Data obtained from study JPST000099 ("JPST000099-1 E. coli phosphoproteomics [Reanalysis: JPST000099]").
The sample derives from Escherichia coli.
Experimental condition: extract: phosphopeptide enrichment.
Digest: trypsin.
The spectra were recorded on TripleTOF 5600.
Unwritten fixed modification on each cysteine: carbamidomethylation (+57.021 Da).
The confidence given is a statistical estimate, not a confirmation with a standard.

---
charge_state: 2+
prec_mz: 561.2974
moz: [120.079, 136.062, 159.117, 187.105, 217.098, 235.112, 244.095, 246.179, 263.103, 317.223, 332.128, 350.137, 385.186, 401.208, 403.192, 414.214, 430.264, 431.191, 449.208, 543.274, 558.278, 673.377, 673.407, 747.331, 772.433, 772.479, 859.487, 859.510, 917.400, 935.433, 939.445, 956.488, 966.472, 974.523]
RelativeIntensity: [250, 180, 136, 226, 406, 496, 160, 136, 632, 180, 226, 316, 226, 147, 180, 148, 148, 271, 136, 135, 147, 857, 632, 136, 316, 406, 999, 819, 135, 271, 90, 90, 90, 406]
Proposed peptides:
* FDSVLNEAVK, very strong, 99%
Modifications: none; Formula: C50H80N12O17; Precursor mass error: +3.4 ppm; Explained intensity: 52%; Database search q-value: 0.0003; Protein match: Glucose-1-phosphatase (agp, P19926); Precursor neutral mass: 1120.580 Da
Explained peaks:
m/z 120.079: immonium F
m/z 235.112: a(2)
m/z 244.095: int NE
m/z 246.179: y(2)
m/z 263.103: b(2)
m/z 317.223: y(3)
m/z 332.128: b(3)-H2O
m/z 350.137: b(3)
m/z 431.191: b(4)-H2O
m/z 449.208: b(4)
m/z 543.274: y(5)-NH3
m/z 673.377: y(6)
m/z 859.487: y(8)
m/z 956.488: y(9)-H2O
m/z 974.523: y(9)